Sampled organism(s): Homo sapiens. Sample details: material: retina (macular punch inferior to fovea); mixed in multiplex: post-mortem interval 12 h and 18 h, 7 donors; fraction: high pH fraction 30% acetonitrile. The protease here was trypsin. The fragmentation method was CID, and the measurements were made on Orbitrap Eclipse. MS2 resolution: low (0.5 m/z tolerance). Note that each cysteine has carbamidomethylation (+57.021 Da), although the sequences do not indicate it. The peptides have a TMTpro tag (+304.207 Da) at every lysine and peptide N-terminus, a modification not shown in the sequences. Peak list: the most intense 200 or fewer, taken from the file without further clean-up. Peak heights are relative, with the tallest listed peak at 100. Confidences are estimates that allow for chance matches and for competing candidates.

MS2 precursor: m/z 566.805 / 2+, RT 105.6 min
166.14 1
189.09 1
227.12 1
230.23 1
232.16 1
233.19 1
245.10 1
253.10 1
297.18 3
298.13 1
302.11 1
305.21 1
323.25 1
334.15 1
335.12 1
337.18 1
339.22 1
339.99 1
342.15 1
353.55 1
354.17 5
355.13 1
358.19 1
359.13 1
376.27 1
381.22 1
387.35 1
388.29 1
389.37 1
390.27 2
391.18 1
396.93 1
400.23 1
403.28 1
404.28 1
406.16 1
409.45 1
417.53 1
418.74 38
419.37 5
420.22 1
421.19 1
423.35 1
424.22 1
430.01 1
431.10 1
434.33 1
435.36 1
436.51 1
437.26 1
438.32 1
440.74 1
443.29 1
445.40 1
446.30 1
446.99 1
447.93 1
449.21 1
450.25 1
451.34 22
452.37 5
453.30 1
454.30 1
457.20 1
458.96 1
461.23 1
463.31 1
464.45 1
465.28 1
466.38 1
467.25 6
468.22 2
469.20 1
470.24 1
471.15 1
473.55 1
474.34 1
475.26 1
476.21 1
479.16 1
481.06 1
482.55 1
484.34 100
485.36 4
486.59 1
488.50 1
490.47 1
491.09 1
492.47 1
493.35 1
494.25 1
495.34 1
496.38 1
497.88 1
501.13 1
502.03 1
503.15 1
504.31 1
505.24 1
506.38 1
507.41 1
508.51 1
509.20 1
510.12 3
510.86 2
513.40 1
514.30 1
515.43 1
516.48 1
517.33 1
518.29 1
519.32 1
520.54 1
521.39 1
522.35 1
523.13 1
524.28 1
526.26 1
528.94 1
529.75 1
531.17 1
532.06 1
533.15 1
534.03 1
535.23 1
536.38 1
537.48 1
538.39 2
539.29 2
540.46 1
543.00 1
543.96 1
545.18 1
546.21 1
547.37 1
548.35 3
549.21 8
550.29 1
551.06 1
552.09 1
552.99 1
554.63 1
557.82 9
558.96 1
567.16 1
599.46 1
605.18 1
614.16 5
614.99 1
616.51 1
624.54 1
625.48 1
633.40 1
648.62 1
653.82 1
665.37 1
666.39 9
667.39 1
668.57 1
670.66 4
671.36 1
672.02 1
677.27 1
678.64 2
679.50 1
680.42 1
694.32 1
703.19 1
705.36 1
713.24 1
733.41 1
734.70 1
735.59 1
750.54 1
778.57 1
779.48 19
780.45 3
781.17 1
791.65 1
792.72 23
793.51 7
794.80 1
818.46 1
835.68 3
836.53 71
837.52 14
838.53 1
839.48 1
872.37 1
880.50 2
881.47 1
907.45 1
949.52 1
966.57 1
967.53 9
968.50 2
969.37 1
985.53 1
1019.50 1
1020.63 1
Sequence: DVFLGMF [0.99]
Taxon: Homo sapiens
Cleavage: one end was not made by the enzyme
Assignments: b5 836.53, b4 779.48, b5 13C 837.52, b6 967.53, b3 666.39, precursor-H2O++ 557.82, y4 467.25, y3 354.17, y2 297.18, b4 13C 780.45, b6 13C 968.50, y4 13C 468.22, b3 13C 667.39, y3 13C 355.13